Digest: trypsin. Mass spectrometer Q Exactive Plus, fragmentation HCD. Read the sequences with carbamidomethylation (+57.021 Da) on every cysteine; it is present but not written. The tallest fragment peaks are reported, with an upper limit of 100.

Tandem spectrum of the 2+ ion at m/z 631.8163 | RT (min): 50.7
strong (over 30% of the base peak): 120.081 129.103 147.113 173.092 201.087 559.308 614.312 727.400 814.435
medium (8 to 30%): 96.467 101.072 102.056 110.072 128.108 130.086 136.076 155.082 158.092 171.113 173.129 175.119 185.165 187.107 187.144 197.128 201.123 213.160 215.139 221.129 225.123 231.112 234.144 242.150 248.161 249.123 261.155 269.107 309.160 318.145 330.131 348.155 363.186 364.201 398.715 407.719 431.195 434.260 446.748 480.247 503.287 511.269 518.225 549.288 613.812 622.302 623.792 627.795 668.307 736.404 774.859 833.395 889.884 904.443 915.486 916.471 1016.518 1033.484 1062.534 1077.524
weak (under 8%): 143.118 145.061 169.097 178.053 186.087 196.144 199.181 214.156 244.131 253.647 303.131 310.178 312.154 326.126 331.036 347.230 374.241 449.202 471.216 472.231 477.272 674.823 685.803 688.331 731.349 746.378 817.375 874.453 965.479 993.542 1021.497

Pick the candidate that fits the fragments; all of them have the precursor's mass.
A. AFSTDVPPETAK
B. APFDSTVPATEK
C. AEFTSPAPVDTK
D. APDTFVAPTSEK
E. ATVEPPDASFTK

The answer is C, AEFTSPAPVDTK. Ion types: b and y; matched: 1 for A, 4 for B, 13 for C, 3 for D and 3 for E.

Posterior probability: 0.99
Assignments: immonium E at 102.056; immonium F at 120.081; y1-H2O+ at 129.103; y1-NH3+ at 130.086; y1+ at 147.113; a2+ at 173.092; b2+ at 201.087; y2+ at 248.161; int. PVD at 312.154; b3+ at 348.155; y3+ at 363.186; y7++ at 364.201; y8-H2O++ at 398.715; y8++ at 407.719; b4-H2O+ at 431.195; b4+ at 449.202; int. PAPVD at 480.247; b5-H2O+ at 518.225; y5+ at 559.308; y7+ at 727.400; y8+ at 814.435; y9+ at 915.486; y10+ at 1062.534